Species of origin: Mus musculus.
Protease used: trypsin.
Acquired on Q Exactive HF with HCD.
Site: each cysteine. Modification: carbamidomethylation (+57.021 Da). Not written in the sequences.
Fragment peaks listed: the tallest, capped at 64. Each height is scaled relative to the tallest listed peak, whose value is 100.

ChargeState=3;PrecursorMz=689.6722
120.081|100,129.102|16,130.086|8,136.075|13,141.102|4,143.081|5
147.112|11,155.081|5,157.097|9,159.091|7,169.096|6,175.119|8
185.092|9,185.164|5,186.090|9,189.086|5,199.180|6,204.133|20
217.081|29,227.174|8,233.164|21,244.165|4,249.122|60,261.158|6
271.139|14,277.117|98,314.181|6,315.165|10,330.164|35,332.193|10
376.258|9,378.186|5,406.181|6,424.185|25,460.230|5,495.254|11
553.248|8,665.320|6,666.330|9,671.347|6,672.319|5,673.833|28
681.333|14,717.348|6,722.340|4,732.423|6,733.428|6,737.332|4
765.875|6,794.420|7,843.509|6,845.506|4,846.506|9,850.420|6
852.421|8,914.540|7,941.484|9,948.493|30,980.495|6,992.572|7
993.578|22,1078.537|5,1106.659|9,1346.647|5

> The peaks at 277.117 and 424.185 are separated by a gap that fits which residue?
They sit 147.068 apart, and that matches phenylalanine (F) (residue mass 147.068).

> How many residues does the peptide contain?
Its length is 17 residues.

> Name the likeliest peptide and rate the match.
FEFIPSPGNHFIWYQGK
Conf.: confident

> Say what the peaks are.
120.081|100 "immonium F",129.102|16 "y1-H2O",130.086|8 "y1-NH3",136.075|13 "immonium Y",141.102|4 "?",143.081|5 "?"
147.112|11 "y1",155.081|5 "PG internal",157.097|9 "PS-CO internal",159.091|7 "immonium W",169.096|6 "?",175.119|8 "?"
185.092|9 "PS internal",185.164|5 "?",186.090|9 "?",189.086|5 "?",199.180|6 "?",204.133|20 "y2"
217.081|29 "?",227.174|8 "?",233.164|21 "FI-CO internal",244.165|4 "?",249.122|60 "a2",261.158|6 "FI internal"
271.139|14 "?",277.117|98 "b2",314.181|6 "y3-H2O",315.165|10 "y3-NH3",330.164|35 "?",332.193|10 "y3"
376.258|9 "?",378.186|5 "?",406.181|6 "PGNH internal",424.185|25 "b3",460.230|5 "?",495.254|11 "y4"
553.248|8 "PGNHF internal",665.320|6 "y11-NH3 2+",666.330|9 "PGNHFI internal",671.347|6 "?",672.319|5 "?",673.833|28 "y11 2+"
681.333|14 "y5",717.348|6 "y12 2+",722.340|4 "?",732.423|6 "?",733.428|6 "?",737.332|4 "?"
765.875|6 "y13 2+",794.420|7 "y6",843.509|6 "?",845.506|4 "?",846.506|9 "?",850.420|6 "?"
852.421|8 "?",914.540|7 "?",941.484|9 "y7",948.493|30 "?",980.495|6 "?",992.572|7 "?"
993.578|22 "?",1078.537|5 "y8",1106.659|9 "?",1346.647|5 "y11"

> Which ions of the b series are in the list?
b2 and b3.